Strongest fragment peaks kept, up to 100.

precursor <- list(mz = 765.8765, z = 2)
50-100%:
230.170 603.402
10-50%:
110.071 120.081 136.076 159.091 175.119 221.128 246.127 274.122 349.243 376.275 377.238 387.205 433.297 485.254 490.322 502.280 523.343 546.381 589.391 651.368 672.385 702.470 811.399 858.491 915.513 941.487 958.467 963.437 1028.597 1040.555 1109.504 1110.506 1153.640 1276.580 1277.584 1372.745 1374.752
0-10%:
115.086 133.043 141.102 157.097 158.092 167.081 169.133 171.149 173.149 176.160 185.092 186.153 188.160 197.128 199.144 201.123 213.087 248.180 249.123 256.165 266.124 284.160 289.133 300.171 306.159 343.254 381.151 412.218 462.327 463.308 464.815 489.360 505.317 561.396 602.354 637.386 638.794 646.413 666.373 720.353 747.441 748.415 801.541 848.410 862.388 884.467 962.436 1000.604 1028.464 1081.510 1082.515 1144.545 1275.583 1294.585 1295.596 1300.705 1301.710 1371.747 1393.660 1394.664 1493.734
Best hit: C[Carbamidomethyl]LLWFC[Carbamidomethyl]GMSK[TMT6plex]
ID confidence: firm, 99%
Modified residues: carbamidomethylation on C1, carbamidomethylation on C6 and a TMT 6/10/11-plex tag on K10
Precursor error: -0.7 ppm
Matched intensity: 27%
Bond coverage: 7 of 9
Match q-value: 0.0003
Source protein: Sodium/glucose cotransporter 2 (Slc5a2, Q923I7)
Annotation: 120.081: imm(F), 133.043: a1, 159.091: imm(W), 230.170: whole tag, 246.127: a2, 274.122: b2, 376.275: y1, 387.205: b3, 463.308: y2, 651.368: y4, 720.353: b5, 811.399: y5, 958.467: y6, 1144.545: y7

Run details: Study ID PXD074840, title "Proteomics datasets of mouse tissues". The sample material stems from Mus musculus. The enzyme used for digestion was trypsin. Note that the data were acquired on Orbitrap Exploris 240 with HCD fragmentation.